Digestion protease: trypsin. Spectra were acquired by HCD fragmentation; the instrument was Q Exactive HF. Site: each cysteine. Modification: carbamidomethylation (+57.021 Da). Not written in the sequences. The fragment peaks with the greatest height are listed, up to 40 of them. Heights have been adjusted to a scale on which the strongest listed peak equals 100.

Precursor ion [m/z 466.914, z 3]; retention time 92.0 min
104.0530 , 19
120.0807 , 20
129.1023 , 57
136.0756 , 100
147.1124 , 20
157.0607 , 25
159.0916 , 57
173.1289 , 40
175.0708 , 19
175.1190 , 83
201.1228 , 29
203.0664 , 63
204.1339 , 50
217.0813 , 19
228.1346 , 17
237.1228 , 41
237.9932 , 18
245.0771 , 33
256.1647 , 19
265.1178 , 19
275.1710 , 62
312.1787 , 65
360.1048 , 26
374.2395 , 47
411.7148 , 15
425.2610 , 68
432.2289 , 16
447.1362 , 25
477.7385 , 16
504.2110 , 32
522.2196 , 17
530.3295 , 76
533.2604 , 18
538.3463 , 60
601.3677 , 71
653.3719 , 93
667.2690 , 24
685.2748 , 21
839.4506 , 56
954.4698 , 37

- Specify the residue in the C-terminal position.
  Lysine, K.

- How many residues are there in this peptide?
  It has 14 residues.

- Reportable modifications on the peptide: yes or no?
  Negative.

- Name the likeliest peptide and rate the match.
  TYEGAYLAGVVAGK
P(correct): 99%
Alternatives: n/a

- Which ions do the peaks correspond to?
  136.08: imm Y, 530.33: y6, 601.37: y7, 275.17: y3, 129.10: y1-H2O, 204.13: y2, 374.24: y4, 237.12: a2, 504.21: b5-H2O, 667.27: b6-H2O, 685.27: b6, 147.11: y1, 265.12: b2, 256.16: internal GVV, 522.22: b5, 228.13: internal AGV
Likely co-fragmented peptide: ISDEDWDIIHR, 3+, precursor 466.89. Ions: 175.12: y1, 201.12: b2, 312.18: y2, 425.26: y3, 538.35: y4, 653.37: y5, 839.45: y6